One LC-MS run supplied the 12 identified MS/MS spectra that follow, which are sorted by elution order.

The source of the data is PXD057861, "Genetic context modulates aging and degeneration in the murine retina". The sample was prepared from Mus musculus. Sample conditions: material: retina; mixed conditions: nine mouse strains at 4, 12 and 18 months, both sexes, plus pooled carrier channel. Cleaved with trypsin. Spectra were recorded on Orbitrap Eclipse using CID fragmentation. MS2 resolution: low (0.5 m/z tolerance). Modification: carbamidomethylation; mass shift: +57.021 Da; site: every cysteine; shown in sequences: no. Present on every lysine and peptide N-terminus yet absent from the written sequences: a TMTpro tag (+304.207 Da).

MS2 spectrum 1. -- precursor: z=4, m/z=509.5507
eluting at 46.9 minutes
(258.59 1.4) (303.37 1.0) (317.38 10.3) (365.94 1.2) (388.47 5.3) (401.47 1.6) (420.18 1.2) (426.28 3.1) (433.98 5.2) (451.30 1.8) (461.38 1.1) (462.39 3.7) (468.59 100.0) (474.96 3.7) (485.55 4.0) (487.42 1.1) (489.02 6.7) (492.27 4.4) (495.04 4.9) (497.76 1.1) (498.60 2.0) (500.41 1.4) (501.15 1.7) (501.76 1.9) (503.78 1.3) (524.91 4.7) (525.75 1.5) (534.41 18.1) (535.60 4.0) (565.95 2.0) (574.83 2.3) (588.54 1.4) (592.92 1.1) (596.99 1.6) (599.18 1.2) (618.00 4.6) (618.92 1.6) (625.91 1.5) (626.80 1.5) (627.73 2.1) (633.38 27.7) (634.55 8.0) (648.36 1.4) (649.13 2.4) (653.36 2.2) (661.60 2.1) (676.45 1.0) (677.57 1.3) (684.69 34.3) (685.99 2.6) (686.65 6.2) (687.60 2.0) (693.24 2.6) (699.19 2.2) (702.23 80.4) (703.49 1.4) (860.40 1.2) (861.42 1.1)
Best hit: TQVPASVESQKPR, probability 95%
Explained intensity: 65% | Cleavages seen: 5 of 12 | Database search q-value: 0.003
Matched peaks:
317.38	b3++
468.59	y10+++
524.91	y6++
534.41	b2
535.60	b2 iso1
618.00	y8++
633.38	b3
634.55	b3 iso1
653.36	y9++
702.23	y10++

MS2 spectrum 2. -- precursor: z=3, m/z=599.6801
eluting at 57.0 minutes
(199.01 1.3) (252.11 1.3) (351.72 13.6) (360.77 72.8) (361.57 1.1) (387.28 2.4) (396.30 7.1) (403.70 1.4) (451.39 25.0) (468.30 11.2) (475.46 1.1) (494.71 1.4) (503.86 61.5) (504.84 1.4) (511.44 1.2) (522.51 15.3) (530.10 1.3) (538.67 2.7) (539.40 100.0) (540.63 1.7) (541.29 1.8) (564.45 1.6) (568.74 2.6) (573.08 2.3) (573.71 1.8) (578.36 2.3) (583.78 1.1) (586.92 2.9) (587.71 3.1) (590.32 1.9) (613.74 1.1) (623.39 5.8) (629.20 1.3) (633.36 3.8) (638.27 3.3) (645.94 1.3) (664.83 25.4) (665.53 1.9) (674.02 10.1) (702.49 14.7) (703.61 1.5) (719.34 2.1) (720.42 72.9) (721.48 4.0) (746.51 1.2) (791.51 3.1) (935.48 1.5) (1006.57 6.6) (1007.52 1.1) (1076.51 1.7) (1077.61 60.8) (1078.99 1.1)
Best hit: GITTEEAAPTAK, probability 99%
Explained intensity: 91% | Cleavages seen: 6 of 11 | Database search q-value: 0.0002
Matched peaks:
351.72	y4-H2O++
360.77	y4++
396.30	y5++
451.39	y1
468.30	b6++
503.86	b7++
522.51	y2
539.40	b8++
587.71	b9++
623.39	y3
638.27	b10++
664.83	b11-H2O++
674.02	b11++
702.49	y4-H2O
703.61	y4-H2O iso1
720.42	y4
721.48	y4 iso1
791.51	y5
1006.57	b7
1007.52	b7 iso1
1077.61	b8

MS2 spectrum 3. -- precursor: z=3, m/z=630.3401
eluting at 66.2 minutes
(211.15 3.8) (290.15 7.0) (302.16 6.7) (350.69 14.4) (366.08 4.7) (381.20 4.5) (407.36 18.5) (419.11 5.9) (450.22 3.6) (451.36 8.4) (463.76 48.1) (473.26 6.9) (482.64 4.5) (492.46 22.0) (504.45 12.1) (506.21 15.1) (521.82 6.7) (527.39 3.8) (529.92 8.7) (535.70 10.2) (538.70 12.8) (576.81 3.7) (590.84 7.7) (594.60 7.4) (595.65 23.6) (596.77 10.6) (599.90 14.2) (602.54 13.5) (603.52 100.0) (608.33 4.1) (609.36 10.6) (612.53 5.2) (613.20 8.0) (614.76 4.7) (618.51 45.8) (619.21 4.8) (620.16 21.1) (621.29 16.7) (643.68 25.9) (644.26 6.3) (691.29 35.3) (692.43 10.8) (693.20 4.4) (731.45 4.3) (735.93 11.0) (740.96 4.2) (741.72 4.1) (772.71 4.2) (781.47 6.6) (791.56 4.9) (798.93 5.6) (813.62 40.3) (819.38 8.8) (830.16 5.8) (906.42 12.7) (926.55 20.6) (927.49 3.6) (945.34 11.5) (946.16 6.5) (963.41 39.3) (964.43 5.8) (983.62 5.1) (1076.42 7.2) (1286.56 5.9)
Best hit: QAVPLIGSQANSEDR, probability 99%
Explained intensity: 69% | Cleavages seen: 12 of 14 | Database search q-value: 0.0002
Matched peaks:
290.15	y2
350.69	b4++
407.36	b5++
419.11	y3
463.76	b6++
473.26	y9-H2O++
492.46	b7++
504.45	b2
506.21	y4
529.92	y10-H2O++
535.70	b8++
538.70	y10++
590.84	b9-H2O++
595.65	y11++
599.90	b9++
603.52	b3
620.16	y5
643.68	y12++
691.29	y6
735.93	b12++
791.56	b13-H2O++
813.62	b5
819.38	y7
906.42	y8
926.55	b6
927.49	b6 iso1
963.41	y9
964.43	y9 iso1
983.62	b7
1076.42	y10
1286.56	y12

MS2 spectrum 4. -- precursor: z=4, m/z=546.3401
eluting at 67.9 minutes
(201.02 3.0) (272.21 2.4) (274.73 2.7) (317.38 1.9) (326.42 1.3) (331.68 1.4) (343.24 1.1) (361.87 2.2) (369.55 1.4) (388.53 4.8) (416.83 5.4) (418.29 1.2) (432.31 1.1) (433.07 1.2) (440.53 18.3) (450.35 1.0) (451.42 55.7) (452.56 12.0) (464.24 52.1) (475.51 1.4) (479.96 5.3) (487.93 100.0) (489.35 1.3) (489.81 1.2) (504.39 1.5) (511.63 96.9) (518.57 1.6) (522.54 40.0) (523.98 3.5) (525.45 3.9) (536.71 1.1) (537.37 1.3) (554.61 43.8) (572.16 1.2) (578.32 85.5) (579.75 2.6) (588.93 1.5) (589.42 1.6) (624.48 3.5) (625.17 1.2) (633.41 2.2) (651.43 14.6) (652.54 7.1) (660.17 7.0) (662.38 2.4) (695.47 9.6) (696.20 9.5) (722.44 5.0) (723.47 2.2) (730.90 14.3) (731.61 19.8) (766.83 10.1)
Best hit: KPGSVVAAAAAEAK, probability 99%
Explained intensity: 27% | Cleavages seen: 7 of 13 | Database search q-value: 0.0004
Matched peaks:
361.87	y4++
451.42	y1
452.56	y1 iso1
522.54	y2
624.48	b7++
633.41	y3-H2O
651.43	y3
652.54	y3 iso1
660.17	b8++
695.47	b9++
722.44	y4
730.90	b10++
766.83	b11++

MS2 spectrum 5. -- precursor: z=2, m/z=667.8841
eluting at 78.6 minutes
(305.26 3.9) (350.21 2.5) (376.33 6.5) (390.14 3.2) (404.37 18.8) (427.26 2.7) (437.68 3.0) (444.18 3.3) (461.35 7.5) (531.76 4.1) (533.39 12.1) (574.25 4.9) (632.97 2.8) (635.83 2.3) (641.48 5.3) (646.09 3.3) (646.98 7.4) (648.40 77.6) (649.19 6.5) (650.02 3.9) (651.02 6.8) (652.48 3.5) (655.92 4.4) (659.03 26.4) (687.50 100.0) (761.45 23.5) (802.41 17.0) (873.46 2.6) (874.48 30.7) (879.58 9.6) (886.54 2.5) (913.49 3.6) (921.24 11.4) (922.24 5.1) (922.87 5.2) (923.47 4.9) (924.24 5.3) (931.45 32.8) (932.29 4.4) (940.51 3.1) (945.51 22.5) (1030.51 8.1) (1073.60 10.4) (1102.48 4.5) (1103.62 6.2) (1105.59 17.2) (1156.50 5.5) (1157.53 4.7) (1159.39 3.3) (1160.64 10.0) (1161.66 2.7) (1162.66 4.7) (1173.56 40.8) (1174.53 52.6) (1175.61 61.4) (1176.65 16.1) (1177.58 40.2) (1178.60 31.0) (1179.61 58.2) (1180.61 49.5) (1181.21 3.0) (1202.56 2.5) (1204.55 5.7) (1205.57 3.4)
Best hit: VEDLLAQSR, probability 99%
Explained intensity: 44% | Cleavages seen: 8 of 8 | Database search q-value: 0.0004
Matched peaks:
376.33	a1
390.14	y3
404.37	b1
444.18	y4-NH3
461.35	y4
533.39	b2
574.25	y5
648.40	b3
659.03	parent-H2O++
687.50	y6
761.45	b4
802.41	y7
874.48	b5
913.49	y8-H2O
931.45	y8
932.29	y8 iso1
945.51	b6
1073.60	b7
1160.64	b8
1161.66	b8 iso1

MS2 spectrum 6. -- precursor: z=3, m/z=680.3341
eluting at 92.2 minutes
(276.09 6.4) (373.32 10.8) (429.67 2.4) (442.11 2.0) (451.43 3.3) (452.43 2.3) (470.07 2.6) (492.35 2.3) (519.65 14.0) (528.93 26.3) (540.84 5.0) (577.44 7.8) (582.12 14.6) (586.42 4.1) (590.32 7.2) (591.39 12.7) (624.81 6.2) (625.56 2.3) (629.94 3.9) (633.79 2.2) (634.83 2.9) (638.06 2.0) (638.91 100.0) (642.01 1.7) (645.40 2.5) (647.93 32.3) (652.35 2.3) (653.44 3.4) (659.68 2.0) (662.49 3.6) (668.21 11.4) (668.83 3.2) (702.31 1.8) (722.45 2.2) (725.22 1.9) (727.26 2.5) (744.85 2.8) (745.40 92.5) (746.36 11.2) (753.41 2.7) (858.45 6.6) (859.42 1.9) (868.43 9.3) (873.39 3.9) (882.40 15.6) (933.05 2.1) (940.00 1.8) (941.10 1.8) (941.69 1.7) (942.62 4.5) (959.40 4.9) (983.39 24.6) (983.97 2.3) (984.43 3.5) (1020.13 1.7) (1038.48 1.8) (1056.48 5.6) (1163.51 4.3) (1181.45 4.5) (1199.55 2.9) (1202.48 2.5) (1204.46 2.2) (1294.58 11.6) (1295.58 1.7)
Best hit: GPMYDDPTLPEGWTR, probability 99%
Explained intensity: 81% | Cleavages seen: 9 of 14 | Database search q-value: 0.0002
Matched peaks:
276.09	y2
373.32	y6++
429.67	y7++
519.65	y9-H2O++
528.93	y9++
540.84	b7++
582.12	b8-H2O++
586.42	y10++
590.32	b3
591.39	b8++
638.91	b9-H2O++
647.93	b9++
727.26	y6-H2O
745.40	y6
746.36	y6 iso1
753.41	b4
858.45	y7
859.42	y7 iso1
868.43	b5
873.39	b13-H2O++
882.40	b13++
933.05	b14++
959.40	y8
983.39	b6
1056.48	y9
1163.51	b8-H2O
1181.45	b8
1294.58	b9
1295.58	b9 iso1

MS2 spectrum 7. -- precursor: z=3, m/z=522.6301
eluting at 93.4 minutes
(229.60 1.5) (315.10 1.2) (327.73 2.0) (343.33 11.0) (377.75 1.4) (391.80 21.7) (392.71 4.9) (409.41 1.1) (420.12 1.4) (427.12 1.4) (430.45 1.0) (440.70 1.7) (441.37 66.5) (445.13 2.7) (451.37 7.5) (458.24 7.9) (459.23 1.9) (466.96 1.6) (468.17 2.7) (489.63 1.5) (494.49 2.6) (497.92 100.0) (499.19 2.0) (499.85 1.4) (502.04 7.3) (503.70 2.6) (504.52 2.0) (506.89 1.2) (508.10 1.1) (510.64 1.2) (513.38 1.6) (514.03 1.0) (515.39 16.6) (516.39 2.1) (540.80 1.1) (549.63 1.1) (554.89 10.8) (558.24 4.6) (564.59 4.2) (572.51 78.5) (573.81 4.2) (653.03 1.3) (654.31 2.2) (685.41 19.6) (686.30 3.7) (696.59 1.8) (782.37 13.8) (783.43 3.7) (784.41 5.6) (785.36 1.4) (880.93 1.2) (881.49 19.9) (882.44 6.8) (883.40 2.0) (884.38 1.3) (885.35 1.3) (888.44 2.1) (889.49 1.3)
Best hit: YWQVLGGPVSR, probability 99%
Explained intensity: 66% | Cleavages seen: 7 of 10 | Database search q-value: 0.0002
Matched peaks:
343.33	y7++
391.80	b3++
441.37	b4++
458.24	y4
459.23	y4 iso1
468.17	b1
497.92	b5++
515.39	y5
516.39	y5 iso1
554.89	b7++
654.31	b2
685.41	y7
686.30	y7 iso1
782.37	b3
783.43	b3 iso1
784.41	y8
785.36	y8 iso1
881.49	b4
882.44	b4 iso1

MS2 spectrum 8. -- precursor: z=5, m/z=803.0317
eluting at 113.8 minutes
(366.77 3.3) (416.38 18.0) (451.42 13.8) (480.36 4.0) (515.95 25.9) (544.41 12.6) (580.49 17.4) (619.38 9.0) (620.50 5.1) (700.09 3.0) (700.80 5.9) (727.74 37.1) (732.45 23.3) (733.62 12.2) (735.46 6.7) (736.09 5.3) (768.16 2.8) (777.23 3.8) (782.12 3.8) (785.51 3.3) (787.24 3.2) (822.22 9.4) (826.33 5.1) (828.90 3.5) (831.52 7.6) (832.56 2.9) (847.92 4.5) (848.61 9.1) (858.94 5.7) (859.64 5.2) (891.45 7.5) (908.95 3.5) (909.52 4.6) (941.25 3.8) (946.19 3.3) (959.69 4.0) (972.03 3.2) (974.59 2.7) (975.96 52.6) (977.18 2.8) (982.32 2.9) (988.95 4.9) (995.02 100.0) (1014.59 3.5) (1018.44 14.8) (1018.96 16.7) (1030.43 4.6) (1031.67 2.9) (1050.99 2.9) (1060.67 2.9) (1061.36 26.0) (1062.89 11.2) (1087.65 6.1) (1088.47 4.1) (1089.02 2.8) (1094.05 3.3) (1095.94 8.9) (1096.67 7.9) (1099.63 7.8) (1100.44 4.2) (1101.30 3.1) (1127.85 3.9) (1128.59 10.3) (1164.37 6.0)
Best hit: AGSVLVQAGPWVGYEQANCKGEQFVFEK, probability 99%
Explained intensity: 36% | Cleavages seen: 8 of 27 | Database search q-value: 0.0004
Matched peaks:
416.38	b6++
451.42	y1
515.95	b8++
544.41	b9++
580.49	y2
619.38	b4
732.45	b5
733.62	b5 iso1
831.52	b6
832.56	b6 iso1
959.69	b7
975.96	y19+++
1018.44	y21+++
1087.65	b9
1088.47	b9 iso1

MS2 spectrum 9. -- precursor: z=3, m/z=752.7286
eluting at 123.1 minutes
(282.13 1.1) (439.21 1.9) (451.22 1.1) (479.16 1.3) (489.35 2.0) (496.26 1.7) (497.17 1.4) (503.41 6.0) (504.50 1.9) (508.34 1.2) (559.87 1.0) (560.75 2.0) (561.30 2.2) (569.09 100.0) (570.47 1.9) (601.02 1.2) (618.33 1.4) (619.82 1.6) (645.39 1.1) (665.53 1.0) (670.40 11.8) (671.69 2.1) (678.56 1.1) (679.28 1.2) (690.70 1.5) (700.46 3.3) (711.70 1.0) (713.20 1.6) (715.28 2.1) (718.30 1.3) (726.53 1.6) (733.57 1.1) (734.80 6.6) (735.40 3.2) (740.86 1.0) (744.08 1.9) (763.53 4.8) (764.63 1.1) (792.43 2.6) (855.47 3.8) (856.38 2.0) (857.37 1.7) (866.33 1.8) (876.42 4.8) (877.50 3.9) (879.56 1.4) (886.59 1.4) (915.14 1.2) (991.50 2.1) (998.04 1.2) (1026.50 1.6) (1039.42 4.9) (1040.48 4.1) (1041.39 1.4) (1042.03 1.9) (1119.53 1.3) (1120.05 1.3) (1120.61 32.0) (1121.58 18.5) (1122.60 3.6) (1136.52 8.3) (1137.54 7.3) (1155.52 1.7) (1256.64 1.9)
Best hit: VVPYLDEPPSPLCFYR, probability 99%
Explained intensity: 69% | Cleavages seen: 7 of 15 | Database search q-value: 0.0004
Matched peaks:
503.41	b2
504.50	b2 iso1
569.09	y9++
735.40	a4
763.53	b4
764.63	b4 iso1
855.47	y6
856.38	y6 iso1
876.42	b5
991.50	b6
1039.42	y8
1040.48	y8 iso1
1120.61	b7
1121.58	b7 iso1
1136.52	y9
1137.54	y9 iso1

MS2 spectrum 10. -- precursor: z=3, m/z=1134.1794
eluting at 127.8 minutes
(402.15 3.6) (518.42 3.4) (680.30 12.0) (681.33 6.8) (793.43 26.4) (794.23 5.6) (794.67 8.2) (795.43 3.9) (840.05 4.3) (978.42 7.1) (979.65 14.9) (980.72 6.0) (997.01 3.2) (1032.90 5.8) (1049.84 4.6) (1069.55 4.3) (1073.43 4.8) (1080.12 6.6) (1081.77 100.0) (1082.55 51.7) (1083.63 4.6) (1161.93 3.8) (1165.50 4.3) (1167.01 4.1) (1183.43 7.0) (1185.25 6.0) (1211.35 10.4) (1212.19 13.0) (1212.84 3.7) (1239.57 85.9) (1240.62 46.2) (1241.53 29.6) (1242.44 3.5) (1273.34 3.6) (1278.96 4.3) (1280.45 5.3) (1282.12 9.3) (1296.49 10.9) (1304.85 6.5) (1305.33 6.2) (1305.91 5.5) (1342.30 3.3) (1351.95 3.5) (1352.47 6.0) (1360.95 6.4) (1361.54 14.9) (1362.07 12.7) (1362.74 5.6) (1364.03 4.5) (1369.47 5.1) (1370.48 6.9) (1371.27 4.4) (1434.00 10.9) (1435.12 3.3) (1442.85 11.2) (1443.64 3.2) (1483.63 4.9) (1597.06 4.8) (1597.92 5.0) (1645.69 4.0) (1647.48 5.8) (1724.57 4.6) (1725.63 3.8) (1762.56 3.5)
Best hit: AASPSEMTCPPGWEWEDDAWIYDINR, probability 99%
Explained intensity: 58% | Cleavages seen: 12 of 25 | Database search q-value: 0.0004
Matched peaks:
402.15	y3
680.30	y5
681.33	y5 iso1
793.43	y6
794.23	y6 iso1
978.42	b7
979.65	y7
980.72	y7 iso1
1032.90	y16++
1081.77	y17++
1165.50	y9
1167.01	b18-H2O++
1212.19	y19++
1239.57	b9
1240.62	b9 iso1
1280.45	y10
1304.85	b20++
1342.30	y21++
1361.54	b21++
1434.00	y23++ or b22-H2O++
1442.85	b22++
1724.57	y13
1725.63	y13 iso1

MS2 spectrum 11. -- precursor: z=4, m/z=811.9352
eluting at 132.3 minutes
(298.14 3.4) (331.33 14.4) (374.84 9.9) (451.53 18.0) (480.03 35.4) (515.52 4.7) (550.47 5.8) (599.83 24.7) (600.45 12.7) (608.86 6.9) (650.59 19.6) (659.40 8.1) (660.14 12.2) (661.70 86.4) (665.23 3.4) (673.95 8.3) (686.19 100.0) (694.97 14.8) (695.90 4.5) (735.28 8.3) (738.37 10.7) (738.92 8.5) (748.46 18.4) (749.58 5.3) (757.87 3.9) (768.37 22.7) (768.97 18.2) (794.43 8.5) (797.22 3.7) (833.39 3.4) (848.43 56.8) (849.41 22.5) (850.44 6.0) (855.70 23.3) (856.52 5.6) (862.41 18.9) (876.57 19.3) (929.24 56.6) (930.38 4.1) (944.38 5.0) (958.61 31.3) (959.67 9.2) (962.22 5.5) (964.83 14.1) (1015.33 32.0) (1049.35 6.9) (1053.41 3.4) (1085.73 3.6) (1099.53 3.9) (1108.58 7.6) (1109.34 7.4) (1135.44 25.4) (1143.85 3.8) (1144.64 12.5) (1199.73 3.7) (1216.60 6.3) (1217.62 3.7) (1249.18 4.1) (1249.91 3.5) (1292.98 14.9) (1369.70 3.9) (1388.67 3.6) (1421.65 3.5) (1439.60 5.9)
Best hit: SDVEIPATVTAFSFEDDSAPLSPLK, probability 99%
Explained intensity: 50% | Cleavages seen: 13 of 24 | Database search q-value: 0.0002
Matched peaks:
331.33	y3++
374.84	y4++
480.03	y6++
515.52	y7++
659.40	b10++
673.95	y10++
694.97	b11++
735.28	b4
738.37	y11++
748.46	y4
749.58	y4 iso1
768.37	b12++
848.43	b5
849.41	b5 iso1
855.70	y13++
876.57	b14-H2O++
929.24	y14++
958.61	y6
959.67	y6 iso1
964.83	y15++
1015.33	y16++
1108.58	b18++
1216.60	b9
1217.62	b9 iso1
1249.18	b21++
1292.98	b22++
1369.70	y23++

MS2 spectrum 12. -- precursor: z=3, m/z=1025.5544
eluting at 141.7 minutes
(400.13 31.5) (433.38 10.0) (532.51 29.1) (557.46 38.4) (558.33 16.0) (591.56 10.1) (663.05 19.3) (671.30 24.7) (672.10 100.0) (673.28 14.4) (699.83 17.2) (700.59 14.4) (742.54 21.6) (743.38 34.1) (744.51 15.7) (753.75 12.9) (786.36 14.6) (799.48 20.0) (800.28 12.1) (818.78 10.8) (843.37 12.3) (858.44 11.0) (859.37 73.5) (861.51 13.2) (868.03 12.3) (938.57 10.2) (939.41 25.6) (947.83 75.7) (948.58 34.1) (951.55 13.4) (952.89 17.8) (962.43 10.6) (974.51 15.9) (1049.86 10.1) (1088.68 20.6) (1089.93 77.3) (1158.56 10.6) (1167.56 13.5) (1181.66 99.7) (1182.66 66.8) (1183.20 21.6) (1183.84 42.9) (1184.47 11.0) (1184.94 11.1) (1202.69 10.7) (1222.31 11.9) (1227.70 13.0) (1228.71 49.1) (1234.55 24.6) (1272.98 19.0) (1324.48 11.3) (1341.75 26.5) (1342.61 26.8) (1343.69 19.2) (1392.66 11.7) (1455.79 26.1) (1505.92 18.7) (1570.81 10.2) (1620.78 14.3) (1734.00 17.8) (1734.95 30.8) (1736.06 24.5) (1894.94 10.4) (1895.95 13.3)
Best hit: QVPLGPDGLPLLDGGPPLGSFADGPLDR, probability 90%
Explained intensity: 47% | Cleavages seen: 13 of 27 | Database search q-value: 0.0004
Matched peaks:
433.38	b1
532.51	b2
557.46	y5
558.33	y5 iso1
591.56	b9++
671.30	y13++
699.83	y14++
742.54	b4
743.38	y7
744.51	y7 iso1
786.36	y16++
799.48	b5
800.28	b5 iso1
938.57	y19-H2O++
947.83	y19++
1049.86	b19++
1089.93	y22++
1167.56	y24++
1181.66	b9
1182.66	b9 iso1
1227.70	y12-NH3
1341.75	y13
1342.61	y13 iso1
1455.79	y15
1570.81	y16
1734.00	b15